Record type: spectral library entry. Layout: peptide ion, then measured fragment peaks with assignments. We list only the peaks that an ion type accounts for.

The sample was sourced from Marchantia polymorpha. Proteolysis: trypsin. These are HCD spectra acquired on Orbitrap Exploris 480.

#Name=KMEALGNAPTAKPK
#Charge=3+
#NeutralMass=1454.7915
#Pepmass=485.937
129.1019|997 "y1-H2O"
147.1125|64 "y1"
171.1125|118 "int(LG)"
172.0713|199 "int(GN)"
181.0969|100 "int(PT-H2O)"
199.1073|110 "int(PT)"
200.1390|303 "int(AK)"
201.0866|46 "int(EA)"
226.1544|143 "y2-H2O"
244.1650|508 "y2"
252.1337|185 "int(APT-H2O)"
260.1419|35 "b2"
261.0895|77 "int(ME)"
270.1443|187 "int(APT)"
285.1549|52 "int(LGN)"
301.1865|79 "int(TAK)"
312.1965|117 "y6-H2O^2+"
321.2019|636 "y6^2+"
332.1267|88 "int(MEA)"
356.1919|41 "int(ALGN)"
356.7201|39 "y7^2+"
372.2594|124 "y3"
389.1838|61 "b3"
398.2388|373 "int(PTAK)"
408.2058|44 "b8^2+"
443.1938|44 "b4-NH3"
443.2966|164 "y4"
460.2214|244 "b4"
526.3344|53 "y5-H2O"
544.3438|478 "y5"
545.3066|35 "a5"
556.2769|40 "b5-NH3"
573.3053|235 "b5"
602.3324|36 "a6"
612.3156|47 "b6-H2O"
623.3856|116 "y6-H2O"
630.3265|375 "b6"
641.3966|999 "y6"
712.4333|71 "y7"
727.3428|317 "b7-NH3"
744.3690|493 "b7"
787.4121|42 "a8"
798.3796|80 "b8-NH3"
815.4062|138 "b8"
866.4688|43 "y9-NH3"
883.4973|57 "y9"
Probability: 0.99

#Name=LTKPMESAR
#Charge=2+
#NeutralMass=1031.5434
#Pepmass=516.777
175.1188|46 "y1"
187.1437|65 "a2"
201.1050|17 "int(PM-CO)"
212.1390|40 "int(TK-H2O)"
215.1387|33 "b2"
229.1000|14 "int(PM)"
230.1495|140 "int(TK)"
333.1873|41 "y3"
345.6647|100 "y6^2+"
358.1427|17 "int(PME)"
400.7073|18 "y7-H2O^2+"
401.1995|27 "y7-NH3^2+"
409.7122|99 "y7^2+"
462.2299|28 "y4"
593.2701|64 "y5"
672.3115|25 "y6-H2O"
673.2965|39 "y6-NH3"
690.3224|999 "y6"
801.3947|10 "y7-NH3"
818.4175|100 "y7"
919.4663|33 "y8"
Probability: 0.99

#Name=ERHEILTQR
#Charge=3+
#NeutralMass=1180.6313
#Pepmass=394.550
175.1187|377 "y1"
197.1281|95 "int(LT-H2O)"
203.1032|79 "b3-H2O^2+"
212.1086|151 "b3^2+"
215.1390|104 "int(LT)"
230.1140|100 "int(TQ)"
250.1524|55 "y4-H2O^2+"
267.6248|93 "b4-H2O^2+"
268.1406|73 "b2-H2O"
269.1247|141 "b2-NH3"
276.6296|421 "b4^2+"
286.1505|289 "b2"
303.1776|172 "y2"
333.1719|128 "b5^2+"
388.5464|70 "parent-H2O^3+"
404.2248|779 "y3"
405.1979|190 "b3-H2O"
423.2083|447 "b3"
499.2980|120 "y4-H2O"
500.2861|54 "y4-NH3"
517.3084|999 "y4"
524.2559|111 "a4"
534.2422|79 "b4-H2O"
552.2508|692 "b4"
630.3931|181 "y5"
637.3388|53 "a5"
665.3362|172 "b5"
Probability: 0.99

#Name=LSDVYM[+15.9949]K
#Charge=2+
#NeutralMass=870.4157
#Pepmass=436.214
129.1021|515 "y1-H2O"
130.0861|386 "y1-NH3"
136.0755|357 "imm Y"
147.1126|433 "y1"
173.1283|825 "a2"
201.1232|305 "b2"
230.1496|358 "y2-CH4SO"
276.1373|92 "y2-H2O"
294.1477|605 "y2"
298.1389|81 "b3-H2O"
302.1343|340 "int(SDV)"
316.1492|95 "b3"
378.1650|155 "int(DVY)"
393.2125|418 "y3-CH4SO"
457.2105|545 "y3"
465.1986|144 "int(SDVY)"
492.2807|213 "y4-CH4SO"
556.2784|275 "y4"
607.3071|455 "y5-CH4SO"
671.3045|318 "y5"
694.3395|999 "y6-CH4SO"
758.3372|737 "y6"
Probability: 0.99

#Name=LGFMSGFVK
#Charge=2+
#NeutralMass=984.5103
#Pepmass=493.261
120.0806|999 "imm F"
129.1021|311 "y1-H2O"
130.0862|114 "y1-NH3"
143.1178|99 "a2"
147.1125|247 "y1"
171.1127|126 "b2"
246.1811|93 "y2"
292.1292|89 "int(SGF)"
391.1979|38 "int(SGFV)"
393.2496|56 "y3"
423.1701|57 "int(GFMS)"
450.2703|93 "y4"
537.3024|203 "y5"
668.3427|231 "y6"
815.4116|114 "y7"
872.4318|285 "y8"
Probability: 0.99

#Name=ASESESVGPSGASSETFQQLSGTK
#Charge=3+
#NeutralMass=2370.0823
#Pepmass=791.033
120.0805|548 "imm F"
127.0864|174 "int(GP-CO)"
129.1022|222 "y1-H2O"
130.0861|153 "y1-NH3"
131.0814|153 "a2"
141.0657|200 "b2-H2O"
147.1125|356 "y1"
155.0813|123 "int(GP)"
159.0763|315 "b2"
199.0710|398 "int(SE-H2O)"
217.0815|508 "int(SE)"
224.1025|164 "int(GPS-H2O)"
242.1131|271 "int(GPS)"
270.1078|330 "b3-H2O"
276.1334|130 "int(FQ)"
286.1023|253 "int(SES-H2O)"
288.1189|176 "b3"
304.1130|182 "int(SES)"
305.1814|560 "y3"
313.1497|148 "int(PSGA)"
357.1405|158 "b4-H2O"
375.1499|181 "b4"
392.2136|999 "y4"
486.1818|156 "b5-H2O"
505.2990|442 "y5"
573.2149|162 "b6-H2O"
616.3303|229 "y6-NH3"
633.3558|490 "y6"
672.2820|128 "b7-H2O"
744.3920|224 "y7-NH3"
747.3133|142 "b8"
761.4146|691 "y7"
804.3879|125 "y16-NH3^2+"
812.8929|160 "y16^2+"
813.3951|226 "y16^2+ isotope"
832.3962|180 "y17-H2O^2+"
841.3996|126 "y17^2+"
841.9078|175 "y17^2+ isotope"
908.4826|752 "y8"
1009.5286|940 "y9"
1138.5714|363 "y10"
1207.5886|142 "y11-H2O"
1225.6047|438 "y11"
1294.6260|165 "y12-H2O"
1312.6331|419 "y12"
1440.7008|128 "y14"
1527.7294|170 "y15"
Probability: 0.99